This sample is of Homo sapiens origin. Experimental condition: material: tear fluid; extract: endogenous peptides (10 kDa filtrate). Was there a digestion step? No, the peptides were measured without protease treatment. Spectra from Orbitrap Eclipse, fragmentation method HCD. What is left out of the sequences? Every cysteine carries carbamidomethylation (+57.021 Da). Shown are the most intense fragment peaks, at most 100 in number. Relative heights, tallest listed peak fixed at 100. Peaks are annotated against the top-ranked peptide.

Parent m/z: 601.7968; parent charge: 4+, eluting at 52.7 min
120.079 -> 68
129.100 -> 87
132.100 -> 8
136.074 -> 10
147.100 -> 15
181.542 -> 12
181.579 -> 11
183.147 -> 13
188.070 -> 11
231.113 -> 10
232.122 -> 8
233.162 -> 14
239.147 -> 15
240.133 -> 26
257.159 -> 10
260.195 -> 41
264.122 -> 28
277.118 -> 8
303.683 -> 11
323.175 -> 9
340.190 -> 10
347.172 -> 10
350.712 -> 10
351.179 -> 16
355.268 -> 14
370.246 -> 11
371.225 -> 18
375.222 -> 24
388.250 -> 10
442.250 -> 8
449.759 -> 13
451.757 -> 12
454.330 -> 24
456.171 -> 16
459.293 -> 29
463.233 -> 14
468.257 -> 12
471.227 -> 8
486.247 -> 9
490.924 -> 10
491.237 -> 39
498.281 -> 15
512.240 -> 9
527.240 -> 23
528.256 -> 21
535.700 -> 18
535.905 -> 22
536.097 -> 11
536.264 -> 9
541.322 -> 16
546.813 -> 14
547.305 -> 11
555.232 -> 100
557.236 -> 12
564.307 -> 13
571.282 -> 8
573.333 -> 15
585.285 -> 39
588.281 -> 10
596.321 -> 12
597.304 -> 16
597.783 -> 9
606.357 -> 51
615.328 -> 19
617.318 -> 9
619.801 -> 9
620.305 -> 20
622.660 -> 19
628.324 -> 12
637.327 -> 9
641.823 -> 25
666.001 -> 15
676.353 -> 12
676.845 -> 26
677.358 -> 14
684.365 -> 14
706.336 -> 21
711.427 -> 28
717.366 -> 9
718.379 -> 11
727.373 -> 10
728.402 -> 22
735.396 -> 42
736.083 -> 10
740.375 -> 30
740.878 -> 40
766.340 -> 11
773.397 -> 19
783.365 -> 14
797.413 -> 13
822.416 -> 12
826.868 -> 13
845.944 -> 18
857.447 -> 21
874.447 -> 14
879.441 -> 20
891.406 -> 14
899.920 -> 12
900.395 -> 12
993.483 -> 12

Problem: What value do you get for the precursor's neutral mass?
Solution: 2403.158 Da, calculated as (m/z − 1.00728) × 4.

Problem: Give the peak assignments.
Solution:
| m/z | ion |
|---|---|
| 132.100 | y1 +L |
| 260.195 | y2 +K |
| 388.250 | y3 +Q |
| 459.293 | y4 +A |
| 606.357 | y5 +F |
| 303.683 | y5²⁺ |
| 735.396 | y6 +E |
| 822.416 | y7 +S |
| 879.441 | y8 +G |
| 993.483 | y9 +N |
| 617.318 | y17³⁺ |
| 456.171 | b5 |
| 555.232 | b6 +V |
| 766.340 | b9 +PGG |
| 585.285 | b12²⁺ +KQF |
| 641.823 | b13²⁺ +I |
| 706.336 | b14²⁺ +E |
| 471.227 | b14³⁺ |
| 528.256 | b16³⁺ +NG |
| 899.920 | b18²⁺ +SE |
| 370.246 | y3-H2O |
| 371.225 | y3-NH3 |
| 718.379 | y6-NH3 |
| 491.237 | b6-CH4SO |
| 783.365 | b16-NH3²⁺ |
| 826.868 | b17-NH3²⁺ |
| 891.406 | b18-NH3²⁺ |
| 527.240 | a6 |
| 597.304 | p-H2O⁴⁺ |
| 347.172 | int. FAQ |
| 468.257 | int. PGGKQ |
| 120.079 | imm. F |

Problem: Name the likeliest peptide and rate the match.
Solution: GM(+15.99)HGGVPGGKQFIENGSEFAQKL [0.98]

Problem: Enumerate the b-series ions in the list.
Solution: b5, b6, b9, b12, b13, b14, b16 and b18.

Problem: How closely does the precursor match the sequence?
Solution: The m/z calculates to 601.7983, so the error is -2.5 ppm.

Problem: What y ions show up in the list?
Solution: y1, y2, y3, y4, y5, y6, y7, y8, y9 and y17.

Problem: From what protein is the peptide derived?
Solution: Extracellular glycoprotein lacritin (LACRT, Q9GZZ8), residues 105 to 127.